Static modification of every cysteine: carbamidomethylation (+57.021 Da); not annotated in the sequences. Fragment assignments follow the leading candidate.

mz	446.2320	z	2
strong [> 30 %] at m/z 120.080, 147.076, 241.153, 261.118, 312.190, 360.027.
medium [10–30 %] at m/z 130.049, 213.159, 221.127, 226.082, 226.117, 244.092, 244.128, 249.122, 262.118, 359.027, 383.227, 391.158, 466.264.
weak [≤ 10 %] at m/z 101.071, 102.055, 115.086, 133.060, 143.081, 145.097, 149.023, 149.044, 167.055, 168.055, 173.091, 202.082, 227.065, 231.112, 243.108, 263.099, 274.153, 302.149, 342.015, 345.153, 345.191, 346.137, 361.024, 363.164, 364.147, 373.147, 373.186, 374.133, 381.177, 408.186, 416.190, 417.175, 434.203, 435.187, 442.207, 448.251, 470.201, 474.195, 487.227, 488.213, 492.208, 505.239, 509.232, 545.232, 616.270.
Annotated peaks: y1 at 147.076 | y2 at 261.118 | y3 at 408.186 | y4 at 509.232 | b2 at 241.153 | b3 at 312.190 | b4 at 383.227 | y1-NH3 at 130.049 | y2-H2O at 243.108 | y2-NH3 at 244.092 | y3-NH3 at 391.158 | y4-NH3 at 492.208 | b5-H2O at 466.264 | a2 at 213.159 | int(AA-CO) at 115.086 | int(AA) at 143.081 | int(AT-CO) at 145.097 | int(AT) at 173.091 | int(TF-CO) at 221.127 | int(AAT-H2O) at 226.117 | int(TF-H2O) at 231.112 | int(AAT) at 244.128 | int(TF) at 249.122 | int(FN) at 262.118 | int(TFN-H2O) at 345.153 | int(TFN) at 363.164 | int(ATFN) at 434.203 | imm Q at 101.071 | imm F at 120.080
Best candidate: [Formyl]-LVAATFNQ
Match confidence: 90%
Mods: formylation on the N-terminus
Precursor error: -0.4 ppm
Intensity explained: 71%
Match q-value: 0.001
Protein: Large ribosomal subunit protein uL4 (rpl4, Q54Z69)
Location: 362-369
Measured neutral mass: 890.449 Da

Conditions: The study covers Dictyostelium discoideum and Salmonella enterica subsp. enterica serovar Typhimurium str. 14028S. Experimental condition: fraction: gel slice 6. The sample was digested using trypsin. Instrument and fragmentation method: Q Exactive, HCD.